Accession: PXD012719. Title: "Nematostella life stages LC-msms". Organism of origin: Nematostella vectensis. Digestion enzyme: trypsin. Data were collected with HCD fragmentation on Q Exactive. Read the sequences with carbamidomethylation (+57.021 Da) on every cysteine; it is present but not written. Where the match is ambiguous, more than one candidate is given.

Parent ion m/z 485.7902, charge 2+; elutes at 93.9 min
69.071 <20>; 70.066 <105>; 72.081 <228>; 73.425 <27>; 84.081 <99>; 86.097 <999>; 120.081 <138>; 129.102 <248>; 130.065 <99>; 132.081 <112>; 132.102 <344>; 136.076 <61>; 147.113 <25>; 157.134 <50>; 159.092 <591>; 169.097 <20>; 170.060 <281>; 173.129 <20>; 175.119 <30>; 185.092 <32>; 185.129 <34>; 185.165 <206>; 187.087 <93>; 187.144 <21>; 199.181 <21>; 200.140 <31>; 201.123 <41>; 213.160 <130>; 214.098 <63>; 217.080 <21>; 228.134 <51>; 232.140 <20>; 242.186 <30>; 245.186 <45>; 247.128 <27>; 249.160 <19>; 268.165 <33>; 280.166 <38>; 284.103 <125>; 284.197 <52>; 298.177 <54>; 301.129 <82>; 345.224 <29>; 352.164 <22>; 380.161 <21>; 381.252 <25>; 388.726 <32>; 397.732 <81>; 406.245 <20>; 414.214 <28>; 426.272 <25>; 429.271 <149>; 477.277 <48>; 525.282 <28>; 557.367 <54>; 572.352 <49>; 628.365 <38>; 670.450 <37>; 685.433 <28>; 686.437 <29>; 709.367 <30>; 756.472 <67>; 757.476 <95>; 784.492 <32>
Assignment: WNLKPSIL (confident, 99%)
PTMs: none; Calculated mass: 969.5648 Da; Intensity explained: 54%; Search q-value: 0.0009; Protein match: Choline/carnitine acyltransferase domain-containing protein (NEMVEDRAFT_v1g95805, A7RW65); Observed mass: 969.566 Da; Termini: one end was not made by the enzyme
Interpreted peaks:
70.066 immonium P
84.081 immonium K-NH3
86.097 immonium L/I
132.102 y1+
159.092 immonium W
173.129 SI-CO internal
185.092 PS internal
200.140 NL-CO internal
201.123 SI internal
228.134 NL internal
242.186 LK internal
245.186 y2+
280.166 PSI-H2O internal
284.103 b2-NH3+
298.177 PSI internal
301.129 b2+
414.214 b3+
426.272 LKPS internal
429.271 y4+
477.277 precursor-NH3++
525.282 b4-NH3+
557.367 y5+
670.450 y6+
709.367 b6-NH3+
784.492 y7+